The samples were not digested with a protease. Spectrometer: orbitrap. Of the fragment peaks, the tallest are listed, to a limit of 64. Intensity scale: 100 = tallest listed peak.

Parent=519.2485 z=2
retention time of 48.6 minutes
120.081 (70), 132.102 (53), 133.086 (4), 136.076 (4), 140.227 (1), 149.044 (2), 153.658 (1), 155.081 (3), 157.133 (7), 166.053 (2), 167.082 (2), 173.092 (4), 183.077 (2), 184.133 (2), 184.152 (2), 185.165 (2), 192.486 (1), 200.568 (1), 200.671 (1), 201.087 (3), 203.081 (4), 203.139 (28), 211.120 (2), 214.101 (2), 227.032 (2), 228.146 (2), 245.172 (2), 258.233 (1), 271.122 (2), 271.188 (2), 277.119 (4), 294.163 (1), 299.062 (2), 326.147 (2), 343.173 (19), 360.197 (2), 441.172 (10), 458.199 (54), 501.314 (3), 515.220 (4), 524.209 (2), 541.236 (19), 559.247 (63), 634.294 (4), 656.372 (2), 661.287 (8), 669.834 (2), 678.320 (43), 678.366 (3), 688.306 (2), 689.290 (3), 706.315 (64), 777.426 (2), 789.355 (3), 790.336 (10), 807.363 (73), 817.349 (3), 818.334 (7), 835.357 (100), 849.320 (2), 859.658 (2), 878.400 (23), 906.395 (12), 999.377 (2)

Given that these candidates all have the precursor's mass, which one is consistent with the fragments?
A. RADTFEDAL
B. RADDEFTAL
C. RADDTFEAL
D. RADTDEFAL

Pick C, RADDTFEAL.

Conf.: confident, 99%
Ion assignments: 120.081 is immonium F, 132.102 is y1, 173.092 is int EA-CO, 183.077 is int EA-H2O, 201.087 is int EA, 203.139 is y2, 211.120 is b2-NH3, 228.146 is b2, 271.122 is b5-H2O++, 277.119 is int FE, 326.147 is b3-NH3, 343.173 is b3, 441.172 is b4-NH3, 458.199 is b4, 541.236 is b5-H2O, 559.247 is b5, 678.320 is a6, 688.306 is b6-H2O, 689.290 is b6-NH3, 706.315 is b6, 807.363 is a7, 817.349 is b7-H2O, 818.334 is b7-NH3, 835.357 is b7, 878.400 is a8, 906.395 is b8